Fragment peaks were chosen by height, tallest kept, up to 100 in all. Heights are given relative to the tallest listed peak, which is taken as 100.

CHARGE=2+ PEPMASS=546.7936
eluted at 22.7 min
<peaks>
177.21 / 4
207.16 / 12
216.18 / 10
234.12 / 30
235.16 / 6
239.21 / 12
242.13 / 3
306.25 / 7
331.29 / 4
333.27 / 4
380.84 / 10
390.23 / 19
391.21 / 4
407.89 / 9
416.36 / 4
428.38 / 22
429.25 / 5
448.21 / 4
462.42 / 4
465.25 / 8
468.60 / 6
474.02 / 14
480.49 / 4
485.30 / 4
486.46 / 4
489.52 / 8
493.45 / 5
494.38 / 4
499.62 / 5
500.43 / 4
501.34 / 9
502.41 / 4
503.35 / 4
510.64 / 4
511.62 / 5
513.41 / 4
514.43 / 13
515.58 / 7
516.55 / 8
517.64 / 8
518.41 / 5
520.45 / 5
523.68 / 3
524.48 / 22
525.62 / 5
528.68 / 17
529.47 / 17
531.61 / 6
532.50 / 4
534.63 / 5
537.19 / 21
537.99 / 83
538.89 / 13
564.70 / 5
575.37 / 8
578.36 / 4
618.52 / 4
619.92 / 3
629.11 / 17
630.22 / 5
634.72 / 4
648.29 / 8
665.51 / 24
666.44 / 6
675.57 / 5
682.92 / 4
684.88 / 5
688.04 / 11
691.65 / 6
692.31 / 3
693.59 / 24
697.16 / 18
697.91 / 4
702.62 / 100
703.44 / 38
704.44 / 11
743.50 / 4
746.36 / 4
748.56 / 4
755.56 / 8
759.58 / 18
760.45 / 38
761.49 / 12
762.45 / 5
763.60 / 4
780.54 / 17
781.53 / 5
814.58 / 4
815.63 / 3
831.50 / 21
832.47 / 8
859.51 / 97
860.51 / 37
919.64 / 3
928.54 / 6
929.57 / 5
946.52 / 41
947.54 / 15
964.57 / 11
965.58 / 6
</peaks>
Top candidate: (cam)-VRDFQGVSK (probable, 85%); alternatively anything else (unlikely, 15%)
Mods: carbamidomethylation on the N-terminus; Error: +0.3 ppm; Bonds covered: 7 of 8; Source protein: Large ribosomal subunit protein uL5 (rplE, A6QJ80); Residues the ladder does not order: V1-R2
Marked peaks: b7 (859.51), parent-18^2+ (537.99), b8 (946.52), b6 (760.45), b7 iso1 (860.51), y2 (234.12), y6 (665.51), b3 (428.38), y4 (390.23), y7 (780.54), b8 iso1 (947.54), b8^2+ (474.02), b6 iso1 (761.49), y2-18 (216.18), b6^2+ (380.84), y5-17 (501.34), b4 (575.37), b8-18 (928.54), y6 iso1 (666.44), b3 iso1 (429.25), y7 iso1 (781.53), b6-17 (743.50), y4 iso1 (391.21)

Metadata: Sampled organism(s): Staphylococcus aureus subsp. aureus str. Newman. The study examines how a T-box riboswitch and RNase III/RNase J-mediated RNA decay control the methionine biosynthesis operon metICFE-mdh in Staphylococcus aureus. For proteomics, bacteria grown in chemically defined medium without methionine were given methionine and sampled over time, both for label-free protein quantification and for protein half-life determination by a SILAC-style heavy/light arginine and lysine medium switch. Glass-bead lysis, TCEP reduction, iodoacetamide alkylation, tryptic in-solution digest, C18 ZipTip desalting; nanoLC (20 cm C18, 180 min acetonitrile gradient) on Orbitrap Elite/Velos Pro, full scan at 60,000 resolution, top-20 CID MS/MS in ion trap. Recorded for this sample: strain: Newman; material: cells; medium: chemically defined medium without methionine; treatment: methionine addition after methionine deprivation; dose: 10 mM methionine; time: 60 min after methionine addition; method: Orbitrap Elite, label-free. Protease: trypsin. Ions fragmented via CID. Fragment masses are of low resolution, good to about 0.5 m/z.